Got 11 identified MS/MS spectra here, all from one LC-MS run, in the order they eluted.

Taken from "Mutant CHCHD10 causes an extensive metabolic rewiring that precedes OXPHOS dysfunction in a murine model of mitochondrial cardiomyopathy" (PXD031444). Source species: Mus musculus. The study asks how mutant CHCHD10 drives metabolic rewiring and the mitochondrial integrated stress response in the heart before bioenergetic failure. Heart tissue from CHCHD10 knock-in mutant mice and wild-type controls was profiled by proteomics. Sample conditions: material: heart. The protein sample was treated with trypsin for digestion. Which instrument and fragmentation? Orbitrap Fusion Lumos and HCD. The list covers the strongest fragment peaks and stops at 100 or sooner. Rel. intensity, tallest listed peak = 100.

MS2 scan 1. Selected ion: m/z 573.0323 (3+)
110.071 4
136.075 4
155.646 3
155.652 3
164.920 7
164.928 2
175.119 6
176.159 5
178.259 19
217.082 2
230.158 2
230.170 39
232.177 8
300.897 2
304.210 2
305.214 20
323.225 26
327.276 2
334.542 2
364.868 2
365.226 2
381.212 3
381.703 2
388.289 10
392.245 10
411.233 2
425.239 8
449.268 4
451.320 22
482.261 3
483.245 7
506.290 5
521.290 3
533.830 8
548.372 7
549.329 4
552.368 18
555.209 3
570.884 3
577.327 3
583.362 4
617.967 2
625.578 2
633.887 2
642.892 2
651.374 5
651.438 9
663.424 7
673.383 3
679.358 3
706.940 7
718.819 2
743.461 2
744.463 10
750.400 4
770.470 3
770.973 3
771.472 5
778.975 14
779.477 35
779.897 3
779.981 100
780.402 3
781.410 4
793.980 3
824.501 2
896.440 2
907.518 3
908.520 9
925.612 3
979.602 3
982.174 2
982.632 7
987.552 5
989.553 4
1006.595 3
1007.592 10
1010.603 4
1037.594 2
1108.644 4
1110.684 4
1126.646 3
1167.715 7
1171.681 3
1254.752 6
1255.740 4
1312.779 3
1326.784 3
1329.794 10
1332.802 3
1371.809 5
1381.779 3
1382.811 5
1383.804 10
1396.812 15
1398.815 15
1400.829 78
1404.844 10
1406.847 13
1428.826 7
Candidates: {"(tmtpro)-SGGAGK(tmtpro)VTK(tmtpro)": "highly likely, 90%"}
PTMs: a TMTpro tag on the N-terminus, a TMTpro tag on K6 and a TMTpro tag on K9 | Precursor error: +2.0 ppm | Matched intensity: 15% | Cleavages seen: 7 of 8 | Source protein: Elongation factor 1-alpha 2 (Eef1a2, P62631) | Protein's organism: Mus musculus
Ion assignments: 305.214: cleaved tag | 392.245: b1 | 449.268: b2 | 451.320: y1 | 506.290: b3 | 533.830: b6^2 | 549.329: a4 | 552.368: y2 | 570.884: y5^2 | 577.327: b4 | 583.362: b7^2 | 633.887: b8^2 | 651.438: y3 | 663.424: y8^2

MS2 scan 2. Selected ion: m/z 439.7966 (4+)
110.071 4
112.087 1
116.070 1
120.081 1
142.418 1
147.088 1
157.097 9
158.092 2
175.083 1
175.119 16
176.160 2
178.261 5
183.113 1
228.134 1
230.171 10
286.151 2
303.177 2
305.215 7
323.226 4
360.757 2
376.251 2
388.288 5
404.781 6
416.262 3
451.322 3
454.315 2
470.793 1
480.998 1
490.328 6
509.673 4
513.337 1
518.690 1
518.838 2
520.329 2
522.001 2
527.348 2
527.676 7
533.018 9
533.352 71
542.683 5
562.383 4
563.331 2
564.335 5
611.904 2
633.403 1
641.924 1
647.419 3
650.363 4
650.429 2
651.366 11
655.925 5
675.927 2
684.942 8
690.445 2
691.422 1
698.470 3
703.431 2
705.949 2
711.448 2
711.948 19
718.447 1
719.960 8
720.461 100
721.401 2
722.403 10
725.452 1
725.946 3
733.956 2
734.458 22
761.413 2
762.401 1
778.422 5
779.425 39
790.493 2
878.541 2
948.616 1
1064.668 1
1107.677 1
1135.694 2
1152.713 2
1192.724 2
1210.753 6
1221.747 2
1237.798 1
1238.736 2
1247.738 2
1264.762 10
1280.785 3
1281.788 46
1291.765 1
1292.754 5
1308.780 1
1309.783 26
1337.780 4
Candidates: {"(tmtpro)-AK(tmtpro)VEK(tmtpro)LR": "highly likely, 90%"}
PTMs: a TMTpro tag on the N-terminus, a TMTpro tag on K2 and a TMTpro tag on K5 | Precursor error: +1.2 ppm | Matched intensity: 8% | Cleavages seen: 6 of 6
Ion assignments: 112.087: immonium R-17 | 158.092: y1-17 | 175.119: y1 | 305.215: cleaved tag | 360.757: y3^2 | 376.251: b1 | 404.781: b2^2 | 454.315: b3^2 | 490.328: b5^3 | 518.838: b4^2 | 948.616: y5

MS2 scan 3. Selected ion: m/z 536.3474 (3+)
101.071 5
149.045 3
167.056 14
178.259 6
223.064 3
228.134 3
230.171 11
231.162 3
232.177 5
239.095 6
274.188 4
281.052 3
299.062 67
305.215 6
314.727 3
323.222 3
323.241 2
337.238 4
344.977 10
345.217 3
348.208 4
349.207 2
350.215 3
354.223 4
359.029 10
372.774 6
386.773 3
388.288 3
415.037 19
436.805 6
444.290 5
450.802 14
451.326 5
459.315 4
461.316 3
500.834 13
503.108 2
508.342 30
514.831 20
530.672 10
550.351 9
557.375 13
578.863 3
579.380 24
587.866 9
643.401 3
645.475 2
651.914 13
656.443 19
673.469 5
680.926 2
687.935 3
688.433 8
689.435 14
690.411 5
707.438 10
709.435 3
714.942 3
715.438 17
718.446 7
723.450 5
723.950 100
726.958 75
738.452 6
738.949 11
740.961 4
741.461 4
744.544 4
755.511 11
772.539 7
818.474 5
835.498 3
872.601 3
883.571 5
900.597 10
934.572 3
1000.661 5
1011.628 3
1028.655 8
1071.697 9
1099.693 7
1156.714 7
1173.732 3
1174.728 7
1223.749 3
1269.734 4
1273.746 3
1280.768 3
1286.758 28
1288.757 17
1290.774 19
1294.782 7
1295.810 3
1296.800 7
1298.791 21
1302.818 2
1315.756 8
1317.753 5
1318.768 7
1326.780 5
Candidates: {"(tmtpro)-RLVVQQAGK(tmtpro)": "almost certain, 99%"}
PTMs: a TMTpro tag on the N-terminus and a TMTpro tag on K9 | Precursor error: +1.7 ppm | Matched intensity: 31% | Cleavages seen: 8 of 8 | Source protein: Obscurin (Obscn, A2AAJ9) | Protein's organism: Mus musculus
Ion assignments: 101.071: immonium Q | 231.162: b1^2 | 305.215: cleaved tag | 337.238: b3^2 | 345.217: y7^3 | 354.223: y4^2 | 386.773: b4^2 | 450.802: b5^2 | 451.326: y1 | 461.316: b1 | 508.342: y2 | 514.831: b6^2 | 530.672: precursor-17^3 | 550.351: b7^2 | 557.375: b2-17 | 578.863: b8^2 | 579.380: y3 | 645.475: a3 | 656.443: b3-17 | 673.469: b3 | 690.411: y4-17 | 707.438: y4 | 744.544: a4 | 755.511: b4-17 | 772.539: b4 | 818.474: y5-17 | 835.498: y5 | 872.601: a5 | 883.571: b5-17 | 900.597: b5 | 934.572: y6 | 1000.661: a6 | 1011.628: b6-17 | 1028.655: b6 | 1071.697: a7 | 1099.693: b7 | 1156.714: b8

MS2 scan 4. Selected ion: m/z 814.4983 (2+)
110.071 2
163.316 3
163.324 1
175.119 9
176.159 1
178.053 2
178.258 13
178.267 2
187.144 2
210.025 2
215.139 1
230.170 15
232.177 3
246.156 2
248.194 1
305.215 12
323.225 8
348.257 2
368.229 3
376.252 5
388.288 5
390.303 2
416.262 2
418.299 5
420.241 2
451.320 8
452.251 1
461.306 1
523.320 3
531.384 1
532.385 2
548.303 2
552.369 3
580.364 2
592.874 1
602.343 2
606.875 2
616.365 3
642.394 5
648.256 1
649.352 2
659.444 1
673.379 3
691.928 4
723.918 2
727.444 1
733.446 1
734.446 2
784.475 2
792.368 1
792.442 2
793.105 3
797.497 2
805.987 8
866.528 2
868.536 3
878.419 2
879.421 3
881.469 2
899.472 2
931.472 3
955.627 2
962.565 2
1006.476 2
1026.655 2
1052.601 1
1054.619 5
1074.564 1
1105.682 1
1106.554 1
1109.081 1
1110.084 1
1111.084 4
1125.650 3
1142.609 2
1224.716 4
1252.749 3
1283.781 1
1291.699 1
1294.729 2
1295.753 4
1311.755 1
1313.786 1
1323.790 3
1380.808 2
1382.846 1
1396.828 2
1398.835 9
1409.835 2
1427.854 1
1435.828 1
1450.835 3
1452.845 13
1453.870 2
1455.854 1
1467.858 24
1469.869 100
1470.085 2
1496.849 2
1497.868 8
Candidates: {"(tmtpro)-AFK(tmtpro)AWAVAR": "highly likely, 90%"}
PTMs: a TMTpro tag on the N-terminus and a TMTpro tag on K3 | Precursor error: -2.1 ppm | Matched intensity: 18% | Cleavages seen: 8 of 8
Ion assignments: 175.119: y1 | 246.156: y2 | 305.215: cleaved tag | 348.257: a1 | 376.252: b1 | 416.262: y4 | 523.320: b2 | 602.343: y5 | 606.875: b5^2 | 642.394: b6^2 | 673.379: y6 | 691.928: b7^2 | 727.444: b8^2 | 805.987: precursor-17^2 | 955.627: b3 | 1026.655: b4 | 1105.682: y7 | 1252.749: y8 | 1283.781: b6 | 1382.846: b7 | 1453.870: b8

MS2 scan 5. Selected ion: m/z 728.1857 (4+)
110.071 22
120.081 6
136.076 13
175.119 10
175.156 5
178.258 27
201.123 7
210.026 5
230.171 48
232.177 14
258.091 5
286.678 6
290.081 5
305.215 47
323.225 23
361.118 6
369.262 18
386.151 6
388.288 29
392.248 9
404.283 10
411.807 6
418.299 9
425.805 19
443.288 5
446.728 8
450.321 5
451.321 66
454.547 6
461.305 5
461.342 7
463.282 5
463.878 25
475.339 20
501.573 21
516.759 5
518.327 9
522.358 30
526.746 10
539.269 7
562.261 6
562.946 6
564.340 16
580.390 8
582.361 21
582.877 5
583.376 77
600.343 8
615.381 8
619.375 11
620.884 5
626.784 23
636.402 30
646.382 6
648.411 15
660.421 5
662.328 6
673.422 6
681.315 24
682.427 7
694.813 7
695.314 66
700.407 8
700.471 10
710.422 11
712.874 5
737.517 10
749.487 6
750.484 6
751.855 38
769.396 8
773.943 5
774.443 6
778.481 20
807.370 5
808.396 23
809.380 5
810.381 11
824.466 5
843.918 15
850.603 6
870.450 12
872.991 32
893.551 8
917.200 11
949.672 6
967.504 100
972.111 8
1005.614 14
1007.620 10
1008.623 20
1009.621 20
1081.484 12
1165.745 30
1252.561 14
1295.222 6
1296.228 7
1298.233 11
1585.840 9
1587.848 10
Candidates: {"(tmtpro)-K(tmtpro)LVTDPTFK(tmtpro)PC(cam)QMK(tmtpro)": "almost certain, 99%"}
PTMs: a TMTpro tag on the N-terminus, a TMTpro tag on K1, a TMTpro tag on K9, carbamidomethylation on C11 and a TMTpro tag on K14 | Precursor error: +3.9 ppm | Matched intensity: 38% | Cleavages seen: 12 of 13 | Source protein: Presequence protease, mitochondrial (Pitrm1, Q8K411) | Protein's organism: Mus musculus
Ion assignments: 120.081: immonium F | 305.215: cleaved tag | 369.262: b1^2 | 386.151: PC(cam)Q internal | 425.805: b2^2 | 451.321: y1 | 475.339: b3^2 | 582.361: y2 | 583.376: b5^2 | 648.411: b9^3 | 673.422: b7-18^2 | 682.427: b7^2 | 700.407: y6^2 | 710.422: y3 | 737.517: b1 | 773.943: y7^2 | 774.443: y7^2 M+1 | 778.481: PTFK(tmtpro) internal | 824.466: y8^2 | 850.603: b2 | 870.450: y4 | 872.991: y9^2 | 949.672: b3 | 967.504: y5 | 972.111: b9^2 | 1165.745: b5

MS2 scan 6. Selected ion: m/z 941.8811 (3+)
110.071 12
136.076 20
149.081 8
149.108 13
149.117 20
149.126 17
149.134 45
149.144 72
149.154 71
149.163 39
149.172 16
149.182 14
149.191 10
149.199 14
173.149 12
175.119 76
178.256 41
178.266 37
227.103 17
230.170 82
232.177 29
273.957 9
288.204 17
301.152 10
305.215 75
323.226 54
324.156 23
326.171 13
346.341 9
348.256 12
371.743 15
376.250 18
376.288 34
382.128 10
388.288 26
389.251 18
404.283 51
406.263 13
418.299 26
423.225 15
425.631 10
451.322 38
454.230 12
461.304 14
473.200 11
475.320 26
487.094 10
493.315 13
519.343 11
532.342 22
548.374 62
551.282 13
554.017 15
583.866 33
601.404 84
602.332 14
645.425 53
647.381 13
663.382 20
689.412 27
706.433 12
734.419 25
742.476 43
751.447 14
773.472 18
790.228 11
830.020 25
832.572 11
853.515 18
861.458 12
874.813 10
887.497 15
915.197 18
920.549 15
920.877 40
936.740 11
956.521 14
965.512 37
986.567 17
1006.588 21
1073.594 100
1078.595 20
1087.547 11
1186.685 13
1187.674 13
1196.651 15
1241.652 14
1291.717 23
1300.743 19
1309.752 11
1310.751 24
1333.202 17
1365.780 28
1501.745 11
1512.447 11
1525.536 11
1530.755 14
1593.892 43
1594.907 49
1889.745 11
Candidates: {"(tmtpro)-VAGMAK(tmtpro)PNM(ox)IISVNGDLVTIR": "highly likely, 90%"}
PTMs: a TMTpro tag on the N-terminus, a TMTpro tag on K6 and oxidation on M9 | Precursor error: +7.3 ppm | Matched intensity: 31% | Cleavages seen: 15 of 20 | Source protein: Fatty acid-binding protein, adipocyte (Fabp4, P04117) | Protein's organism: Mus musculus
Ion assignments: 175.119: y1 | 288.204: y2 | 301.152: SVN internal | 305.215: cleaved tag | 376.288: a1 | 389.251: y3 | 404.283: b1 | 475.320: b2 | 532.342: b3 | 583.866: b6^2 | 601.404: y5 | 663.382: b4 | 689.412: b8^2 | 734.419: b5 | 887.497: y8 | 986.567: y9 | 1073.594: y10 | 1186.685: y11 | 1593.892: y15-64 | 1594.907: y15-64 M+1

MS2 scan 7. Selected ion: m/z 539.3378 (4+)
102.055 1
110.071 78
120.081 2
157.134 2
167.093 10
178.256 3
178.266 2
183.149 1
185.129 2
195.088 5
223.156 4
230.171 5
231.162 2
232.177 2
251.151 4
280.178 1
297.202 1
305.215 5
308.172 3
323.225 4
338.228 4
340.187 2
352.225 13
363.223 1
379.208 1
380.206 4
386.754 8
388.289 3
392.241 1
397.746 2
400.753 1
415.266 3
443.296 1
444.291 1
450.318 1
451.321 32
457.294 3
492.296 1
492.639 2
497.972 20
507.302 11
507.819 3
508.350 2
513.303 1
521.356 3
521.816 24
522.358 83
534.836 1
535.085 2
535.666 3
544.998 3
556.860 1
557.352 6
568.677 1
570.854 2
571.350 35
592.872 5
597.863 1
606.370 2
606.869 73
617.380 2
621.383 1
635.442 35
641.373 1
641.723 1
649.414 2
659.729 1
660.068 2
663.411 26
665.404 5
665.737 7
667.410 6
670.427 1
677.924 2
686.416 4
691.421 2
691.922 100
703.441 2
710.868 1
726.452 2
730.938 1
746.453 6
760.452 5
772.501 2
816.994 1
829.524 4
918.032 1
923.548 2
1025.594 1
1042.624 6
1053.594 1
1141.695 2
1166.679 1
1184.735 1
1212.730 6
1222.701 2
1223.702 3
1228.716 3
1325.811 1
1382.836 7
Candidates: {"(tmtpro)-RIEPLEVALGHLAK(tmtpro)": "almost certain, 99%"}
PTMs: a TMTpro tag on the N-terminus and a TMTpro tag on K14 | Precursor error: +1.8 ppm | Matched intensity: 82% | Cleavages seen: 12 of 13 | Source protein: Titin (Ttn, A2ASS6) | Protein's organism: Mus musculus
Ion assignments: 102.055: immonium E | 110.071: immonium H | 157.134: AL-28 internal | 167.093: GH-28 internal | 185.129: AL internal | 195.088: GH internal | 223.156: HL-28 internal | 231.162: b1^2 | 251.151: HL internal | 305.215: cleaved tag | 308.172: LGH internal | 340.187: IEP internal | 352.225: b3^2 | 379.208: ALGH internal | 386.754: y4^2 | 392.241: b4-17^2 | 400.753: b4^2 | 415.266: y5^2 | 451.321: y1 | 457.294: b5^2 | 507.302: b11^3 | 513.303: b6-17^2 | 521.816: b6^2 | 522.358: y2 | 534.836: precursor-18^4 | 535.085: precursor-17^4 | 544.998: b12^3 | 556.860: y8^2 | 568.677: b13^3 | 571.350: b7^2 | 597.863: b8-18^2 | 606.869: b8^2 | 621.383: y9^2 | 635.442: y3 | 663.411: b9^2 | 677.924: y10^2 | 686.416: b3-17 | 691.922: b10^2 | 703.441: b3 | 726.452: y11^2 | 760.452: b11^2 | 772.501: y4 | 816.994: b12^2 | 829.524: y5 | 1025.594: b6-17 | 1042.624: b6 | 1141.695: b7 | 1184.735: a8 | 1212.730: b8 | 1325.811: b9 | 1382.836: b10

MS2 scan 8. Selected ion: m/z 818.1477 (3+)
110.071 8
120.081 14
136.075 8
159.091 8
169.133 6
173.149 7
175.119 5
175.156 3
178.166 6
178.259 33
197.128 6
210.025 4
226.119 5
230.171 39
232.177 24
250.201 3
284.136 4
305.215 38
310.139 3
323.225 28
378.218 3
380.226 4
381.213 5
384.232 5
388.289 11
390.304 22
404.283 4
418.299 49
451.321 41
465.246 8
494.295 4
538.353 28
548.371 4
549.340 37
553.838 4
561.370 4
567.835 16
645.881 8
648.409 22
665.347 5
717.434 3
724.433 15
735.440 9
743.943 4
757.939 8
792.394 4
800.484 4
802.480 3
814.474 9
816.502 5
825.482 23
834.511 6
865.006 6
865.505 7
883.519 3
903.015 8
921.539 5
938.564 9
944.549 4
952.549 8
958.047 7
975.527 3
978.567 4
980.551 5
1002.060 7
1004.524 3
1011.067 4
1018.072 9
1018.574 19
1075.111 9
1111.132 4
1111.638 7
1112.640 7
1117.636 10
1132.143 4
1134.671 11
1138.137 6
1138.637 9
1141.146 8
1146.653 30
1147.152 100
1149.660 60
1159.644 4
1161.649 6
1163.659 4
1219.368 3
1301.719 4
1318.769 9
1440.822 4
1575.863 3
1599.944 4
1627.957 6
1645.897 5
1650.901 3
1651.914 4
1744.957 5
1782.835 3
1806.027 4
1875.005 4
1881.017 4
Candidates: {"(tmtpro)-LMVSVSGRPSPVITWSK(tmtpro)": "almost certain, 99%"}
PTMs: a TMTpro tag on the N-terminus and a TMTpro tag on K17 | Precursor error: +1.8 ppm | Matched intensity: 43% | Cleavages seen: 13 of 16 | Source protein: Titin (Ttn, A2ASS6) | Protein's organism: Mus musculus
Ion assignments: 159.091: immonium W | 305.215: cleaved tag | 381.213: PSPV internal | 390.304: a1 | 418.299: b1 | 451.321: y1 | 494.295: PSPVI internal | 538.353: y2 | 549.340: b2 | 567.835: b8^2 | 648.409: b3 | 717.434: b4-18 | 724.433: y3 | 735.440: b4 | 757.939: b12^2 | 814.474: b13^2 | 816.502: b5-18 | 825.482: y4 | 834.511: b5 | 865.006: b14^2 | 865.505: b14^2 M+1 | 903.015: y14^2 | 921.539: b6 | 938.564: y5 | 952.549: y15^2 | 958.047: b15^2 | 978.567: b7 | 1018.072: y16^2 | 1018.574: y16^2 M+1 | 1117.636: b8-17 | 1134.671: b8 | 1301.719: b10-17 | 1627.957: b13

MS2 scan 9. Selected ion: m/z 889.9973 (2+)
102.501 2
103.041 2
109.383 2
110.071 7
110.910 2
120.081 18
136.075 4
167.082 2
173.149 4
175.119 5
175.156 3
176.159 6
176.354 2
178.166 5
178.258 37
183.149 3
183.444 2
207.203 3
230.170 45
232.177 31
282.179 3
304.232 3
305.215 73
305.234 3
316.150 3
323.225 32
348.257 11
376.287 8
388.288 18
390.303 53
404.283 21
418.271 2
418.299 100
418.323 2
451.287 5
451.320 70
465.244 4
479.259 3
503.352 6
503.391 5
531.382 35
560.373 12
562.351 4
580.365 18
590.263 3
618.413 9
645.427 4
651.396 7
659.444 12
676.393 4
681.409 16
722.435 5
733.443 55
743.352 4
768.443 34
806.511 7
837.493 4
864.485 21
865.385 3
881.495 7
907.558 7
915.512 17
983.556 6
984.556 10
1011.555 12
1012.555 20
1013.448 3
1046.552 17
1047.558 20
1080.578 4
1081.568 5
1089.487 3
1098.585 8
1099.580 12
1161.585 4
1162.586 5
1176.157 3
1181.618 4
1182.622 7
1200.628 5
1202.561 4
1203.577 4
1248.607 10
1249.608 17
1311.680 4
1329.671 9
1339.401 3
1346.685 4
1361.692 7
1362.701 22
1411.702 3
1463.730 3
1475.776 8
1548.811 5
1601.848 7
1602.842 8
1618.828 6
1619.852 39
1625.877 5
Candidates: {"(tmtpro)-ILSDMFSTEK(tmtpro)": "almost certain, 99%"}
PTMs: a TMTpro tag on the N-terminus and a TMTpro tag on K10 | Precursor error: +1.1 ppm | Matched intensity: 52% | Cleavages seen: 9 of 9 | Source protein: Carboxylesterase 1C (Ces1c, P23953) | Protein's organism: Mus musculus
Ion assignments: 120.081: immonium F | 305.215: cleaved tag | 316.150: LSD internal | 390.303: a1 | 418.299: b1 | 451.320: y1 | 503.391: a2 | 531.382: b2 | 562.351: y2-18 | 580.365: y2 | 618.413: b3 | 681.409: y3 | 733.443: b4 | 768.443: y4 | 864.485: b5 | 881.495: precursor-17^2 | 915.512: y5 | 983.556: a6 | 1011.555: b6 | 1046.552: y6 | 1047.558: y6 M+1 | 1080.578: b7-18 | 1098.585: b7 | 1161.585: y7 | 1162.586: y7 M+1 | 1181.618: b8-18 | 1248.607: y8 | 1361.692: y9

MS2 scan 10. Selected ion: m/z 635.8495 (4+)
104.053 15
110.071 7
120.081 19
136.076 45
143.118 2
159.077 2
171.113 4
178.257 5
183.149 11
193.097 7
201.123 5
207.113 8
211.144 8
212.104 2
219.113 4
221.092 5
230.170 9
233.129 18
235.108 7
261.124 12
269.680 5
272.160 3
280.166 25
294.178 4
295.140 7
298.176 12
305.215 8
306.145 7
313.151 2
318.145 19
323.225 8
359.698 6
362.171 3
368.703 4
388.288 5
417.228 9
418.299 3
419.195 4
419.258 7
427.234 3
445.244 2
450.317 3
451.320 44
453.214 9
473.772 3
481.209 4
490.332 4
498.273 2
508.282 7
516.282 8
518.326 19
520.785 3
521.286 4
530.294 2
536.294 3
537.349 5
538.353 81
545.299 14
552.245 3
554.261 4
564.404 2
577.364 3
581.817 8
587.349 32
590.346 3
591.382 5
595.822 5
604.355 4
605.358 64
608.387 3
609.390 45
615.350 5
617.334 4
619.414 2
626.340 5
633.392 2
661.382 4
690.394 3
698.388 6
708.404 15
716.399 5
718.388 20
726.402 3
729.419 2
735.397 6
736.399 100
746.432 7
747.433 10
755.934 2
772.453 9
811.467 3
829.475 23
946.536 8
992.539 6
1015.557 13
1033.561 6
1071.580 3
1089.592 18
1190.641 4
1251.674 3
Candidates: {"(tmtpro)-GGVSMPLSFAVTPYGYASK(tmtpro)": "almost certain, 99%"}
PTMs: a TMTpro tag on the N-terminus and a TMTpro tag on K19 | Precursor error: +1.9 ppm | Matched intensity: 81% | Cleavages seen: 15 of 18 | Source protein: Myomesin-1 (Myom1, Q62234) | Protein's organism: Mus musculus
Ion assignments: 104.053: immonium M | 120.081: immonium F | 136.076: immonium Y | 143.118: AV-28 internal | 159.077: AS internal | 171.113: AV internal | 183.149: PL-28 internal | 193.097: YG-28 internal | 201.123: LS internal | 207.113: SF-28 internal | 211.144: PL internal | 219.113: FA internal | 221.092: YG internal | 233.129: PY-28 internal | 235.108: SF internal | 261.124: PY internal | 269.680: y2^2 | 272.160: AVT internal | 280.166: PLS-18 internal | 298.176: PLS internal | 305.215: cleaved tag | 306.145: SFA internal | 318.145: PYG internal | 362.171: TPY internal | 419.195: TPYG internal | 419.258: b2 | 445.244: PLSF internal | 451.320: y1 | 481.209: PYGY internal | 490.332: a3 | 516.282: PLSFA internal | 518.326: b3 | 536.294: y7-18^2 | 538.353: y2 | 545.299: y7^2 | 552.245: PYGYA internal | 577.364: a4 | 587.349: b4-18 | 591.382: y3-18 | 595.822: y8^2 | 605.358: b4 | 609.390: y3 | 615.350: PLSFAV internal | 708.404: a5 | 718.388: b5-18 | 736.399: b5 | 772.453: y4 | 811.467: y5-18 | 829.475: y5 | 946.536: b7 | 992.539: y6 | 1015.557: b8-18 | 1033.561: b8 | 1071.580: y7-18 | 1089.592: y7 | 1190.641: y8 | 1251.674: b10

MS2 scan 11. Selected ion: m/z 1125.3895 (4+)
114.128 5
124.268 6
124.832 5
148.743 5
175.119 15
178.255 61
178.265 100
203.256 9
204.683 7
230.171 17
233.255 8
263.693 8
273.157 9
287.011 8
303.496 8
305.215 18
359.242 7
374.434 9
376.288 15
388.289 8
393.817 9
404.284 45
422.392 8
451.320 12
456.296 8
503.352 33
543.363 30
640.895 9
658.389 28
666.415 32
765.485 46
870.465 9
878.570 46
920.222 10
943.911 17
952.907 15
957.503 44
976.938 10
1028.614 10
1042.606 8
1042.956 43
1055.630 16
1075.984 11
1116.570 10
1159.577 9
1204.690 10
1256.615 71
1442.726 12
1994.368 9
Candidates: {"(tmtpro)-VVYVLPMLTIK(tmtpro)EDK(tmtpro)GTGVVTSVPSDSPDDLAALR": "highly likely, 90%"}
PTMs: a TMTpro tag on the N-terminus, a TMTpro tag on K11 and a TMTpro tag on K14 | Precursor error: +1.4 ppm | Matched intensity: 51% | Cleavages seen: 15 of 33 | Source protein: Leucine--tRNA ligase, cytoplasmic (Lars1, Q8BMJ2) | Protein's organism: Mus musculus
Ion assignments: 175.119: y1 | 305.215: cleaved tag | 359.242: y3 | 376.288: a1 | 404.284: b1 | 503.352: b2 | 543.363: y5 | 658.389: y6 | 666.415: b3 | 765.485: b4 | 870.465: y8 | 878.570: b5 | 952.907: b18^3 | 957.503: y9 | 1055.630: b13^2 | 1256.615: y12 | 1442.726: y14